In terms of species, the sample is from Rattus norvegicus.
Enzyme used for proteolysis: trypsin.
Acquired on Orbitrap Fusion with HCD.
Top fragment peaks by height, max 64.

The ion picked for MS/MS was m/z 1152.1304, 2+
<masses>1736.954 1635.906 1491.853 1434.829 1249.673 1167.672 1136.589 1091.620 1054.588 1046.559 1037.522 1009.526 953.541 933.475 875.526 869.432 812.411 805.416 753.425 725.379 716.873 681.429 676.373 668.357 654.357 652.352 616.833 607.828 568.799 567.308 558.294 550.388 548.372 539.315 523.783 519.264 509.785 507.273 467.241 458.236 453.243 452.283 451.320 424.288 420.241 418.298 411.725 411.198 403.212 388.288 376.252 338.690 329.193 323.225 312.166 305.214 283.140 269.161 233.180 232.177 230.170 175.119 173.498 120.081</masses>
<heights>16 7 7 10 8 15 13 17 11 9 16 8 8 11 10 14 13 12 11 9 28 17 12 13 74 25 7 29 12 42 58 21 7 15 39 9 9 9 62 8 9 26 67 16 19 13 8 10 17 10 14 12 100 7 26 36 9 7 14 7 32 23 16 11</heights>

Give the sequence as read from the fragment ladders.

A neutral mass of 2302.246 Da follows from the precursor at m/z 1152.1304 with charge 2+.

y-ion series, C-terminus onward, starting at 19.018 (water plus a proton):
y1 175.119: +156.101 = R
y3 329.193: +154.074 = perhaps G + P (order unknown)
y4 458.236: +129.043 = E
y6 654.357: +196.121 = perhaps P + V (order unknown)
y7 753.425: +99.068 = V
y9 953.541: +200.116 = perhaps L/I + S, or T + V (order unknown)
y10 1054.588: +101.047 = T
y11 1167.672: +113.084 = L/I
y? 1434.829: +267.157 = an unassigned stretch
y? 1491.853: +57.024 = G
y? 1635.906: +144.053 = perhaps G + S (order unknown)
y? 1736.954: +101.048 = T
Step from the last y ion to MH+: 566.30 = perhaps D + F, or M + M, after taking off the terminal +304.21 (order unknown)

b series, read from the N-terminus, beginning at a proton (1.007):
b1 452.283: +451.276 = F with the terminal +304.21
b2 567.308: +115.025 = D
b3 668.357: +101.049 = T
b4 725.379: +57.022 = G
b5 812.411: +87.032 = S
b6 869.432: +57.021 = G
b8 1037.522: +168.090 = perhaps A + P (order unknown)
b9 1136.589: +99.067 = V
b10 1249.673: +113.084 = L/I

So far the sequence reads [+304.2071]-FDTGSG(168.090 Da)VLT(200.116 Da)V(196.121 Da)E(154.074 Da)R, with masses in place of the unread parts. Mass does not tell L from I, so L stands for either.

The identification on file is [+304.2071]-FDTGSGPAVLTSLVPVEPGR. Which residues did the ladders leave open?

168.090: PA, 168.090 by calculation
200.116: SL, 200.116 by calculation
196.121: PV, 196.121 by calculation
154.074: PG, 154.074 by calculation
Calculated mass 2302.249 Da; observed 2302.246 Da.

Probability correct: 0.99
Ions assigned: y1 (175.12), y3 (329.19), y4 (458.24), y6 (654.36), y7 (753.43), y9 (953.54), y10 (1054.59), y11 (1167.67), y14 (1434.83), y15 (1491.85), y17 (1635.91), y18 (1736.95), b1 (452.28), b2 (567.31), b3 (668.36), b4 (725.38), b5 (812.41), b6 (869.43), b8 (1037.52), b9 (1136.59), b10 (1249.67), y3-NH3 (312.17), a1 (424.29), a2 (539.32), a8 (1009.53), immonium F (120.08), intact tag (305.21)